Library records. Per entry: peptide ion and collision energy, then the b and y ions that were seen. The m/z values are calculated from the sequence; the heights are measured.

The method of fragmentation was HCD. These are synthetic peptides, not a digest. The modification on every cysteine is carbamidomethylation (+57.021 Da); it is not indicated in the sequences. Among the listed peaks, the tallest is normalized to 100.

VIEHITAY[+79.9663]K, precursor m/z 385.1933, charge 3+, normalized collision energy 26
941.413, 4% y7
812.370, 18% y6
675.311, 60% y5
562.227, 83% y4
527.752, 87% y8^2
479.261, 5% b4
471.210, 43% y7^2
461.180, 23% y3
406.689, 100% y6^2
390.142, 19% y2
213.160, 6% b2
147.113, 15% y1

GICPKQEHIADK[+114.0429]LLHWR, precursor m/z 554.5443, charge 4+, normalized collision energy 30
1152.627, 6% y8
1081.590, 5% y7
966.563, 5% y6
894.487, 11% y13^2
859.456, 3% b14^2
830.439, 14% y12^2
813.392, 8% b7
766.410, 14% y11^2
724.425, 9% y5
701.889, 11% y10^2
684.350, 4% b6
682.355, 100% y15^3
633.359, 26% y9^2
629.011, 88% y14^3
625.303, 4% b11^2
611.341, 25% y4
596.660, 14% y13^3
576.817, 35% y8^2
556.291, 3% b5
541.299, 9% y7^2
532.271, 7% b9^2
498.257, 37% y3
483.785, 12% y6^2
475.729, 20% b8^2
468.262, 4% y10^3
361.198, 20% y2
331.143, 14% b3
306.174, 2% y4^2
249.632, 8% y3^2
242.147, 4% y5^3
175.119, 12% y1
171.113, 17% b2

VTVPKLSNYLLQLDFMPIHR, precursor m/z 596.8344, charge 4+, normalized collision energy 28
1156.593, 14% y9
1115.646, 5% b10
1043.069, 9% y17^2
1028.535, 27% y8
1002.562, 14% b9
930.495, 9% y15^2
915.451, 45% y7
839.499, 14% b8
800.424, 27% y6
792.953, 5% b14^2
773.416, 5% y12^2
762.421, 9% y19^3
728.738, 14% y18^3
695.715, 45% y17^3
691.884, 9% y11^2
653.355, 23% y5
635.342, 27% y10^2
578.800, 14% y9^2
558.327, 5% b10^2
522.315, 100% y4
514.771, 18% y8^2
501.785, 9% b9^2
458.229, 9% y7^2
400.715, 5% y6^2
312.178, 5% y2
261.661, 23% y4^2
201.123, 36% b2
175.119, 14% y1

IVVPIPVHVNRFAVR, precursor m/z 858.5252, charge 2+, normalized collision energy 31
1541.932, 13% b14
1404.822, 26% y12
1307.770, 3% y11
1194.685, 22% y10
801.983, 5% y14^2
752.449, 34% y13^2
702.915, 100% y12^2
597.846, 32% y10^2
499.786, 6% y8^2
492.293, 3% y4
409.281, 9% b4
345.224, 3% y3
312.228, 14% b3
274.187, 3% y2
213.160, 57% b2
175.119, 33% y1

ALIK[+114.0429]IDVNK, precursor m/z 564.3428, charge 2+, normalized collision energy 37
943.557, 52% y7
830.473, 100% y6
588.335, 94% y5
540.350, 5% b4
528.824, 4% y8^2
475.251, 61% y4
472.282, 21% y7^2
415.740, 13% y6^2
360.224, 45% y3
298.213, 8% b3
261.156, 65% y2
185.128, 70% b2
147.113, 35% y1

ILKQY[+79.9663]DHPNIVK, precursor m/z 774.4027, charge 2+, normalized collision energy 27
1401.693, 3% b11
1321.630, 9% y10
1302.624, 7% b10
1193.535, 19% y9
1189.540, 4% b9
1075.497, 2% b8
1065.476, 14% y8
978.444, 25% b7
841.386, 25% b6
822.447, 5% y7
726.359, 4% b5
717.861, 30% y11^2
707.420, 32% y6
701.350, 49% b11^2
661.319, 100% y10^2
651.816, 29% b10^2
597.271, 4% y9^2
595.274, 14% b9^2
570.361, 33% y5
483.329, 10% b4
473.308, 4% y4
359.265, 3% y3
355.270, 4% b3
246.181, 11% y2
227.175, 7% b2
147.113, 5% y1

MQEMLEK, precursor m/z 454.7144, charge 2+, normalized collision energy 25
777.381, 67% y6
649.323, 100% y5
633.273, 2% b5
520.280, 14% y4
520.189, 2% b4
389.239, 9% y3
389.194, 5% y6^2
389.149, 8% b3
276.155, 10% y2
260.106, 31% b2
147.113, 12% y1